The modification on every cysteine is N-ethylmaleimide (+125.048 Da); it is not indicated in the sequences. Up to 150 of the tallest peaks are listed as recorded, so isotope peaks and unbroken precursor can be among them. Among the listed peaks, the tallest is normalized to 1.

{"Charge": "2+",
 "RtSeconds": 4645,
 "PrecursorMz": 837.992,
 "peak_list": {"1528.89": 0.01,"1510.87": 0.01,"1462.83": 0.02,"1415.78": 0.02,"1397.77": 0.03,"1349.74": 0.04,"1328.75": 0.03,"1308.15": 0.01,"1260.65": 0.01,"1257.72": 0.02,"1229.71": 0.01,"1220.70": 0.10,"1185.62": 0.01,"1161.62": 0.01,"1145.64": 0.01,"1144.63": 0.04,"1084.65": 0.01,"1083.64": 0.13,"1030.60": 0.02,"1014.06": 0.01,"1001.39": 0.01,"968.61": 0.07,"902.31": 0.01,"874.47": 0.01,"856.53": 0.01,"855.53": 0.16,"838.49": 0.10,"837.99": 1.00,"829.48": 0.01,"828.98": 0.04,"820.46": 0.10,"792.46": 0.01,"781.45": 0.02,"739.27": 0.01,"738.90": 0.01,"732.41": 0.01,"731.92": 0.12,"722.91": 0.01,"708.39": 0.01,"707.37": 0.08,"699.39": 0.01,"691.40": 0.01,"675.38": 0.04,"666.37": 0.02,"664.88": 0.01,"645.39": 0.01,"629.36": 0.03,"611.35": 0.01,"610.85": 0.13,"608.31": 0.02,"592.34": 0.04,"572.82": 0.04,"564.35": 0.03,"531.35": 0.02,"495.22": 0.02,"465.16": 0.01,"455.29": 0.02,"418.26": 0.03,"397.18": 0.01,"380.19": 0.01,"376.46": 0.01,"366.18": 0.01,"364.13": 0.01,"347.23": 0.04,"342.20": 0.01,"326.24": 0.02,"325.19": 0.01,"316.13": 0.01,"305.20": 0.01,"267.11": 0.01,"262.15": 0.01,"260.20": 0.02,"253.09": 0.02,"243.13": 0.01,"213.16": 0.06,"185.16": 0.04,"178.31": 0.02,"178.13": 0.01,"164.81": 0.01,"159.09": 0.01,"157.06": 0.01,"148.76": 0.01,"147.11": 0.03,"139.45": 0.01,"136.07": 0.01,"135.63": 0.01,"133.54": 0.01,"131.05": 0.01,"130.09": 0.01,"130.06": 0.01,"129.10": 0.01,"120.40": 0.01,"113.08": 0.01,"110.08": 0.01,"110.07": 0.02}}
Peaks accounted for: 147.11 y1; 260.20 y2; 347.23 y3; 418.26 y4; 531.35 y5; 645.39 y6; 855.53 y8; 968.61 y9; 1083.64 y10; 1220.70 y11; 610.85 y11 2+; 1349.74 y12; 675.38 y12 2+; 1462.83 y13; 731.92 y13 2+; 781.45 y14 2+; 213.16 b2; 326.24 b3; 455.29 b4; 592.34 b5; 707.37 b6; 820.46 b7; 1030.60 b9; 1144.63 b10; 572.82 b10 2+; 1257.72 b11; 629.36 b11 2+; 1328.75 b12; 664.88 b12 2+; 1415.78 b13; 708.39 b13 2+; 1528.89 b14; 129.10 y1-H2O; 130.09 y1-NH3; 666.37 y12-H2O 2+; 722.91 y13-H2O 2+; 1397.77 b13-H2O; 699.39 b13-H2O 2+; 1510.87 b14-H2O; 185.16 a2; 564.35 a5; 792.46 a7; 828.98 prec-H2O 2+; 837.99 prec 2+; 243.13 internal LE; 253.09 internal HD; 267.11 internal EH; 325.19 internal PLN; 342.20 internal VLE; 366.18 internal HDL; 380.19 internal LEH; 495.22 internal LEHD; 110.07 immonium H; 611.35 y11 2+ M+1; 732.41 y13 2+ M+1; 829.48 prec-H2O 2+ M+1; 838.49 prec 2+ M+1; 856.53 y8 M+1; 1084.65 y10 M+1; 1145.64 b10 M+1
Best match: LVLEHDLPLNLASIK
Confidence in the match: confident, 99%
Modified residues: none | Formula: C77H131N19O22 | Matched intensity: 92% | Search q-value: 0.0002 | Neutral mass: 1673.969 Da | Order not shown by the fragments: P8-L9

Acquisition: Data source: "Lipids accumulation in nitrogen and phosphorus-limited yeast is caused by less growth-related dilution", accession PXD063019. The study covers Yarrowia lipolytica and Rhodotorula toruloides. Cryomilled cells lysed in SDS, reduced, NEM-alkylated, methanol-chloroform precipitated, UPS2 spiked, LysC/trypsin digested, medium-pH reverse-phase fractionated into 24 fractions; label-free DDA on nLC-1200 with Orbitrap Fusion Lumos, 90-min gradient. Enzymatic digestion was performed using trypsin. Fragmentation used: HCD.